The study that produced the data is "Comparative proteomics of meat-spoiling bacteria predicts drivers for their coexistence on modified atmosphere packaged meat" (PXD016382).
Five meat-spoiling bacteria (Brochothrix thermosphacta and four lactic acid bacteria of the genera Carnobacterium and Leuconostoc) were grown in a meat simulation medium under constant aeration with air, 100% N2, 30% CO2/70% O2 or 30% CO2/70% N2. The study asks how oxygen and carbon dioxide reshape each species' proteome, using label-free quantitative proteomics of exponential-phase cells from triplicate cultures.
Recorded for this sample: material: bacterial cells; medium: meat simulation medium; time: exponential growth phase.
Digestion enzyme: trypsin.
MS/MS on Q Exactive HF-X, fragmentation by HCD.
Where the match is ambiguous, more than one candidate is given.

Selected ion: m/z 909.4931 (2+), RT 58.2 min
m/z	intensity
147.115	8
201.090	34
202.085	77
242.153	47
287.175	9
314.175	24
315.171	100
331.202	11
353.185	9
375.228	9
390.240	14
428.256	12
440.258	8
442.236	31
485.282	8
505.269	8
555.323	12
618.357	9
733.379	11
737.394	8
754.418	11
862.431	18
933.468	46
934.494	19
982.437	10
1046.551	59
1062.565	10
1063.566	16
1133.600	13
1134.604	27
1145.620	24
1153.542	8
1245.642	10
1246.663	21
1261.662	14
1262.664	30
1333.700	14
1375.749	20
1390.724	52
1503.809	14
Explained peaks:
- 315.17: b3
- 202.09: b2
- 1046.55: y10
- 1390.72: y14
- 933.47: y9
- 1145.62: y11
- 1246.66: y12
- 862.43: y8
- 1503.81: y15
- 1333.70: y13
- 390.24: y4
- 428.26: b4
- 733.38: y7
- 754.42: b8-18
- 287.18: a3
- 618.36: y6
- 485.28: b5
- 147.12: y1
- 505.27: y5
Peptide: SNLLGSTVIAEDLDAATK
Estimated probability: 99%
Chemical formula: C77H132N20O30 | Bond coverage: 14 of 17
Probably mixed in: AELQIQAEAMTAALVEK (2+, m/z 908.49): b2 201.09, b3 314.18, y3 375.23, b4 442.24, b5 555.32, y10 1062.57, y11 1133.60, y12 1261.66